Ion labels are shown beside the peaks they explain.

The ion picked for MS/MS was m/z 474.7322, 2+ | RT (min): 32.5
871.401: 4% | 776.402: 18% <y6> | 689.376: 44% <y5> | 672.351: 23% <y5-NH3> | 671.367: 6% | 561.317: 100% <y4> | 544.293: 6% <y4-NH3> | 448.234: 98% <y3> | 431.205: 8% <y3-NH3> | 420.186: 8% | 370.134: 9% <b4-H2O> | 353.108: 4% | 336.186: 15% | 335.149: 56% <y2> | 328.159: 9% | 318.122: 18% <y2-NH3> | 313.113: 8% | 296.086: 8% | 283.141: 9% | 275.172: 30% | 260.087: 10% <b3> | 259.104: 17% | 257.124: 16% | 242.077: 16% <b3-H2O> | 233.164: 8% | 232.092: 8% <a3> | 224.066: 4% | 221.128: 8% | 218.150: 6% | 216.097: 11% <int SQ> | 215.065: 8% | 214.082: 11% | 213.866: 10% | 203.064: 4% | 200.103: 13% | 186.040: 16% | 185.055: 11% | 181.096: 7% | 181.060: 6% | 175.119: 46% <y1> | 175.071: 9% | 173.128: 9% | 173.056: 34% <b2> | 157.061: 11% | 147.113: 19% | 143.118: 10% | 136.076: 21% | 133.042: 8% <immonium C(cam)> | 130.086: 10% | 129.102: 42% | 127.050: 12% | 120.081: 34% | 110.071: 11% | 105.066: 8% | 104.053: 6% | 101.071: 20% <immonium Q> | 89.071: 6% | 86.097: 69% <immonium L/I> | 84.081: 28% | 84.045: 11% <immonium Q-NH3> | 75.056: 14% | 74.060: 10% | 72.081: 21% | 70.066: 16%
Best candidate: GN[Deamidated]SQLLC[Carbamidomethyl]R 98%
Modified residues: deamidation on N2 and carbamidomethylation on C7; Theoretical neutral mass: 947.4495 Da; Mass error: +0.4 ppm; Explained intensity: 53%; Cleavages seen: 6 of 7; Neutral mass: 947.450 Da

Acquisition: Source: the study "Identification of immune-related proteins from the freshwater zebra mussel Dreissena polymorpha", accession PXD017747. Derived from Dreissena polymorpha. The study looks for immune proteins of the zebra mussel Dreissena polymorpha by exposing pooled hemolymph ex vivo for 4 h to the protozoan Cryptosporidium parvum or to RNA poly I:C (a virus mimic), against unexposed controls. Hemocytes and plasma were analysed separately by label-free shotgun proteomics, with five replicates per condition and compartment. The peptides result from digestion with trypsin. Data were collected on Q Exactive HF.